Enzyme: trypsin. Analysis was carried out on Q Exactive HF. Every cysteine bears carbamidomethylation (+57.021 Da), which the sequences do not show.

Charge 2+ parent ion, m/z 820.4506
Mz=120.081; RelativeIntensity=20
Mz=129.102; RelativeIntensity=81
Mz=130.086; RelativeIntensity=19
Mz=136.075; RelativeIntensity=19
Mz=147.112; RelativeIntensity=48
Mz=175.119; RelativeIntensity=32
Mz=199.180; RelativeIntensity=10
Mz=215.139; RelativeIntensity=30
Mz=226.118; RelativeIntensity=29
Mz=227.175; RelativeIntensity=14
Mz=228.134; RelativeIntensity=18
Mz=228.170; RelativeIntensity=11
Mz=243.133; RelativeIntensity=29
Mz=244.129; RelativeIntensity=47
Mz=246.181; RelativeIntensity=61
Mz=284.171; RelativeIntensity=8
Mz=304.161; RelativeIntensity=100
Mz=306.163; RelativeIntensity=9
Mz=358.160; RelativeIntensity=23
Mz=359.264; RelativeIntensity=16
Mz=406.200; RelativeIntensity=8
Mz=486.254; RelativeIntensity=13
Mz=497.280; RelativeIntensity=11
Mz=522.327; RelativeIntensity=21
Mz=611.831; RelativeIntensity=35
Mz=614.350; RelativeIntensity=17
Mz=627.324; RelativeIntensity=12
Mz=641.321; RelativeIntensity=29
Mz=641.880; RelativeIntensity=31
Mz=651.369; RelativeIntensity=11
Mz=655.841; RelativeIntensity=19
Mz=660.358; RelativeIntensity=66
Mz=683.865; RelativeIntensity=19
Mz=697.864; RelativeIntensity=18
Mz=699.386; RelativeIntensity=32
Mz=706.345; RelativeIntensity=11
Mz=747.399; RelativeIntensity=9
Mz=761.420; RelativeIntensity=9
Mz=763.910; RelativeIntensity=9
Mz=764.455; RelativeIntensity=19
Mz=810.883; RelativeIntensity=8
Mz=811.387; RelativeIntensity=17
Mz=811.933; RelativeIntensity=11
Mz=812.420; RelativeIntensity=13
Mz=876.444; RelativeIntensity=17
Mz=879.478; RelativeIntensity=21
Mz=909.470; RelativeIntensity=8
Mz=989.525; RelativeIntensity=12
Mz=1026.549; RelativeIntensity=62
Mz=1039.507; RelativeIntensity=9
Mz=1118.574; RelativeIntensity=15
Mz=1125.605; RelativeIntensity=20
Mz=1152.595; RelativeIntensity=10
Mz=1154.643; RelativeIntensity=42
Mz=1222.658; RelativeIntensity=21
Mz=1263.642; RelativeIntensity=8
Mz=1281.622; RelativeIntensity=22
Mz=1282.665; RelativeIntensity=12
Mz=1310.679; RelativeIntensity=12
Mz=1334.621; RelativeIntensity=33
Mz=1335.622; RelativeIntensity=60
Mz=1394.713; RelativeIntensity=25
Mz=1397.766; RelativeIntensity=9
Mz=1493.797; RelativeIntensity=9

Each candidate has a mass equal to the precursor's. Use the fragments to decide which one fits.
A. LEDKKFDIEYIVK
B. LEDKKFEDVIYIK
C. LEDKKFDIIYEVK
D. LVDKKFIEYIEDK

Best fit: A
How many b and y ions does each candidate match? 26 for A, 15 for B, 22 for C and 5 for D.

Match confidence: high
Fragment assignments: 147.112 y1 +K, 246.181 y2 +V, 359.264 y3 +I, 522.327 y4 +Y, 651.369 y5 +E, 764.455 y6 +I, 879.478 y7 +D, 1026.549 y8 +F, 1154.643 y9 +K, 1397.766 y11 +DK, 699.386 y11++, 763.910 y12++ +E, 243.133 b2 +LE, 358.160 b3 +D, 486.254 b4 +K, 614.350 b5 +K, 761.420 b6 +F, 876.444 b7 +D, 989.525 b8 +I, 1118.574 b9 +E, 1281.622 b10 +Y, 641.321 b10++, 1394.713 b11 +I, 697.864 b11++, 1493.797 b12 +V, 747.399 b12++, 129.102 y1-H2O, 130.086 y1-NH3, 228.170 y2-H2O, 215.139 a2, 811.933 p-NH3++, 244.129 internal DK, 120.081 imm F, 136.075 imm Y